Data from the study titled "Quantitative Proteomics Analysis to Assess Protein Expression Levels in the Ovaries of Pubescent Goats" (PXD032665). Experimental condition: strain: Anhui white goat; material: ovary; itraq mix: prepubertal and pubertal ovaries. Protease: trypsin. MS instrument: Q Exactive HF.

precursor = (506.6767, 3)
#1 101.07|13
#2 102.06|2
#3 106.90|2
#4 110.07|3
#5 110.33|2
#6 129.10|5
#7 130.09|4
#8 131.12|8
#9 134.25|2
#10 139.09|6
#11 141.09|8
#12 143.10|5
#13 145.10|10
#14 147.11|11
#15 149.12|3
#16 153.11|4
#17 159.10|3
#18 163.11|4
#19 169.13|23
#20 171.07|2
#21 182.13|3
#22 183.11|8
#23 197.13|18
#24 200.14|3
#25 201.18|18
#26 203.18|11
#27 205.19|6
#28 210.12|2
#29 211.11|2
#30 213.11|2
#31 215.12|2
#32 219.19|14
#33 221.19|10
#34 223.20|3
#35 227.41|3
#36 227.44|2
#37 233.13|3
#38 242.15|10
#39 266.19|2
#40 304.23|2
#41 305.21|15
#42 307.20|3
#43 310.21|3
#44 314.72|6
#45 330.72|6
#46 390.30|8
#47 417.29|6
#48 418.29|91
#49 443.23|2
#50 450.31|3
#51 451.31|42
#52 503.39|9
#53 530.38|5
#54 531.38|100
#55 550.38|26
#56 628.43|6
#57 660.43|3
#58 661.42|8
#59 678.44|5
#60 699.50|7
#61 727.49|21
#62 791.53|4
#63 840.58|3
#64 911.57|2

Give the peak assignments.
ion	m/z
y1 +K(+304.21)	451.31
y2 +V	550.38
y3 +Q	678.44
y4 +L	791.53
b1 +(+304.21)-L	418.29
b2 +I	531.38
b3 +P	628.43
b4 +V	727.49
b5 +L	840.58
y3-H2O	660.43
y3-NH3	661.42
a1	390.30
a2	503.39
a4	699.50
internal PV-CO	169.13
internal PV	197.13
internal LQ	242.15
internal IPV	310.21
immonium Q	101.07

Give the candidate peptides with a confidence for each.
(+304.21)-LIPVLQVK(+304.21)
Match confidence: very strong, 99%
Alternatives: none in contention

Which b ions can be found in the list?
b1, b2, b3, b4 and b5.

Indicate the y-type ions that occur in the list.
y1, y2, y3 and y4.

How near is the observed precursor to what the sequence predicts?
Calculated m/z 506.6795 implies an error of -5.5 ppm.

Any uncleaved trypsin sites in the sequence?
None present.